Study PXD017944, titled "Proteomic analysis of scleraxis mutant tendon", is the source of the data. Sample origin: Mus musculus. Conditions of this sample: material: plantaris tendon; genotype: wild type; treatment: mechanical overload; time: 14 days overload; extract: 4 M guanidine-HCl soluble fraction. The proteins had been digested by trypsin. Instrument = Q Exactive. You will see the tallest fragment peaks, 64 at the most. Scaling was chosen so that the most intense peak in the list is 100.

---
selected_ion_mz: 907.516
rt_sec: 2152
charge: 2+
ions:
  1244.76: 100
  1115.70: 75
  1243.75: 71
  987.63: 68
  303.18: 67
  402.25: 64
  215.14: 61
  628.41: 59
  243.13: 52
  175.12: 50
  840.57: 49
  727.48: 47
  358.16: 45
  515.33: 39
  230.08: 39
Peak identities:
175.12: y1
303.18: y3
402.25: y4
515.33: y5
628.41: y6
727.48: y7
840.57: y8
987.63: y9
1115.70: y10
1243.75: y11
243.13: b2
358.16: b3
215.14: a2
230.08: DN internal
1244.76: y11 isotope
Rank 1: IEDNVQQFLVLLVAGR
Confidence: 99%
PTMs: none
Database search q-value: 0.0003
Species: Mus musculus
Measured neutral mass: 1813.017 Da